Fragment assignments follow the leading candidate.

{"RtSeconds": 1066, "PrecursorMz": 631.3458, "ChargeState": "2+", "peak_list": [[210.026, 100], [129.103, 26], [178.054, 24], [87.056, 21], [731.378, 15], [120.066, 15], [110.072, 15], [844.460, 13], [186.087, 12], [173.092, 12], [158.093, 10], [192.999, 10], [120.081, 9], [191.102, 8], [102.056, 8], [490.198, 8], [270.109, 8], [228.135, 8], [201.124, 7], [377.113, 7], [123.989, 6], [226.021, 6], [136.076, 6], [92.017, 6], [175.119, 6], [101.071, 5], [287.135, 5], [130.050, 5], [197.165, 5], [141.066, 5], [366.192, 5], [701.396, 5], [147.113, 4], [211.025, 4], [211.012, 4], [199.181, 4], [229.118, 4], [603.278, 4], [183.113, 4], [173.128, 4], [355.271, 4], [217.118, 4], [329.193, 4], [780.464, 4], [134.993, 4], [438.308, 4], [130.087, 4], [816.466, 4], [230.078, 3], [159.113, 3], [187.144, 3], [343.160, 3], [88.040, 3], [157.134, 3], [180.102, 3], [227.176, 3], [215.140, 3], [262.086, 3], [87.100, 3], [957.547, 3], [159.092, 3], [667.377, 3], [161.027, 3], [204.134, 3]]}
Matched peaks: 120.066 is y1, 191.102 is y2, 355.271 is b3, 731.378 is b6, 366.192 is b6^2, 844.460 is b7, 957.547 is b8, 102.056 is y1-H2O, 173.092 is y2-H2O, 287.135 is y3-H2O, 438.308 is b4-CH4SO, 667.377 is b6-CH4SO, 780.464 is b7-CH4SO, 816.466 is a7, 87.056 is imm. N, 88.040 is imm. D
Proposed peptide: KLIM(+15.99)NDLLNAT (confident)
Mods: oxidation on M4 | Chemical formula: C54H96N14O18S | Calculated mass: 1260.6748 Da | Explained intensity: 24% | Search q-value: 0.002 | Neutral mass: 1260.677 Da | Termini: one end was not made by the enzyme

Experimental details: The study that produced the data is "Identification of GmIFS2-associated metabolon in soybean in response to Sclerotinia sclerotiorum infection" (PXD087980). Sample: Glycine max. The study looks for proteins that associate with soybean isoflavone synthase 2 (GmIFS2) in stems infected with Sclerotinia sclerotiorum, to characterise the isoflavonoid metabolon linked to glyceollin biosynthesis. GmIFS2-YFP transgenic plants were pulled down with anti-GFP beads and compared with wild-type extracts spiked with recombinant YFP, with three biological replicates per group. The sample: strain: Williams 82; material: stem; genotype: GmIFS2-YFP transgenic; treatment: Sclerotinia sclerotiorum infection; extract: anti-GFP co-immunoprecipitation. Cleaved with trypsin. The data come from Q Exactive.